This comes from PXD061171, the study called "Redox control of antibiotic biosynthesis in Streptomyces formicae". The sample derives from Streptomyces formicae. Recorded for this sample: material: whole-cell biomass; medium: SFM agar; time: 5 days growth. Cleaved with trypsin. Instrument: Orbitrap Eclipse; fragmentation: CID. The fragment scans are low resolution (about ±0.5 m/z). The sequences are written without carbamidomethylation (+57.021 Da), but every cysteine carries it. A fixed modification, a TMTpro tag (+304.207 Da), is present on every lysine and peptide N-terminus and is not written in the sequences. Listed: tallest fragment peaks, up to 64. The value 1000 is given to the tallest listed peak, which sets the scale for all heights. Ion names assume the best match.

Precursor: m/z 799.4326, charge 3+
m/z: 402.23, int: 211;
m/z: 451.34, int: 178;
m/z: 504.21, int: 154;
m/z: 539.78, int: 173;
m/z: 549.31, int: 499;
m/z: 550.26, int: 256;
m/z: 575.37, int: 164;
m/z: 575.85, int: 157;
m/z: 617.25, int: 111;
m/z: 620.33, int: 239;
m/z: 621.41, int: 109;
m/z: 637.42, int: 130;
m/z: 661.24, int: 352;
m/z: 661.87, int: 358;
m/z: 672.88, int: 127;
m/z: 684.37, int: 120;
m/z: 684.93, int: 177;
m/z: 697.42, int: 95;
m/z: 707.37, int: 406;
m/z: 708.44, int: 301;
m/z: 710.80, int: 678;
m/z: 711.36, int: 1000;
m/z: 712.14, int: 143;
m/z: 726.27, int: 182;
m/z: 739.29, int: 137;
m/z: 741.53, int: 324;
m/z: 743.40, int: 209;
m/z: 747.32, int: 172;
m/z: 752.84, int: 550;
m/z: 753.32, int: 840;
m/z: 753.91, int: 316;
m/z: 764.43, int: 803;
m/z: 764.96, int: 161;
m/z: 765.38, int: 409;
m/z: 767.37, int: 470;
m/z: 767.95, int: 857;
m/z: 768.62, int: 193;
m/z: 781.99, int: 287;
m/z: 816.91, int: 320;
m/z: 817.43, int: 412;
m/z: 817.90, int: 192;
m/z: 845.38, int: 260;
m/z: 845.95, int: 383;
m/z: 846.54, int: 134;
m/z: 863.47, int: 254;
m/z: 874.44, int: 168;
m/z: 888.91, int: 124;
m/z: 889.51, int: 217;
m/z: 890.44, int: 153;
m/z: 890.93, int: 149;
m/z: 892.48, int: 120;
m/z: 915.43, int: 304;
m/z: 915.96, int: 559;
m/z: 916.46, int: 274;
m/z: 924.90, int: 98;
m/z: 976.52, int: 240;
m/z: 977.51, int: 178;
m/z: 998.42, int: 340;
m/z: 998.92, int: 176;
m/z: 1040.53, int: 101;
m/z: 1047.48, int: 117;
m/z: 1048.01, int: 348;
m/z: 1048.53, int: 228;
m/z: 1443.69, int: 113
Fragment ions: 402.23 is y3 +VQR, 549.31 is y4 +F, 620.33 is y5 +A, 707.37 is y6 +S, 764.43 is y7 +G, 863.47 is y8 +V, 976.52 is y9 +I, 504.21 is b2 +QA, 575.37 is b3 +A, 874.44 is b6 +EVA, 661.24 is b11^2+, 711.36 is b12^2+ +V, 767.37 is b13^2+ +I, 817.43 is b14^2+ +V, 845.95 is b15^2+ +G, 888.91 is b16^2+ +S, 924.90 is b17^2+ +A, 998.42 is b18^2+ +F, 1048.01 is b19^2+ +V, 747.32 is y7-17, 915.43 is b17-18^2+, 621.41 is y5 isotope, 977.51 is y9 isotope
Leading candidate: QAAEVAGFADGVIVGSAFVQR
Est. probability: 0.99
Next best: nothing close
Calculated monoisotopic mass: 2395.2820 Da; Intensity explained: 41%; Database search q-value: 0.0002; Source protein: Tryptophan synthase alpha chain (trpA, A0A291Q5F0); Observed mass: 2395.276 Da; Stretches of unproven order: Q1-A2, E4-A6, G7-G11, Q20-R21